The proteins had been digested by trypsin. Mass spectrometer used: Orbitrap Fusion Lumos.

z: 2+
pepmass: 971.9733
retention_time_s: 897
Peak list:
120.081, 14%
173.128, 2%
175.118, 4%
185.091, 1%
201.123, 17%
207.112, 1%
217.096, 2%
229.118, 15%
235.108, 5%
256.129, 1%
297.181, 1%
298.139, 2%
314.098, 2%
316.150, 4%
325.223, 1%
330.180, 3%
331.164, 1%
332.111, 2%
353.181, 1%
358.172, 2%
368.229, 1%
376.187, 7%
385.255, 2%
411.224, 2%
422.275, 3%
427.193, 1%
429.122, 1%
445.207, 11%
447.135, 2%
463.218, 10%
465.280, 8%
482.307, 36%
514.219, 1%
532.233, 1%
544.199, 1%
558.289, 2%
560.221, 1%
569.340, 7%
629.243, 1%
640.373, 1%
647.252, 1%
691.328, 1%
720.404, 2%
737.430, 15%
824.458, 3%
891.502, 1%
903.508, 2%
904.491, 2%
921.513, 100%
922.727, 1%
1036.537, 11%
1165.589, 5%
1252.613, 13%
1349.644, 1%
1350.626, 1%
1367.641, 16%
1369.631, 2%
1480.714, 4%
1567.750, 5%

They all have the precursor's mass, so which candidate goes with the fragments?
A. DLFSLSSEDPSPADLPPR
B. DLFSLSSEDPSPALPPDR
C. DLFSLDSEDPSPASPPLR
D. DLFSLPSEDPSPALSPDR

DLFSLDSEDPSPASPPLR, candidate C.

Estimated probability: 0.99
Assignments: y9 (921.513), y4 (482.307), a2 (201.123), y13 (1367.641), b2 (229.118), y7 (737.430), imm. F (120.081), y12 (1252.613), b4-H2O (445.207), y10 (1036.537), b4 (463.218), y4-NH3 (465.280), y5 (569.340), b3 (376.187), internal FS (235.108), y15 (1567.750), y11 (1165.589), y14 (1480.714), y1 (175.118), internal SLD (316.150), y8 (824.458), y9-H2O (903.508), internal DSED (447.135), b5-H2O (558.289), internal SLD-H2O (298.139), y9-NH3 (904.491), y7-NH3 (720.404), y3 (385.255), internal FS-H2O (217.096), b3-H2O (358.172), internal FS-CO (207.112), y13-NH3 (1350.626), internal SPA (256.129), b6 (691.328), y3-NH3 (368.229), y6 (640.373), internal PSPA (353.181), internal PS (185.091)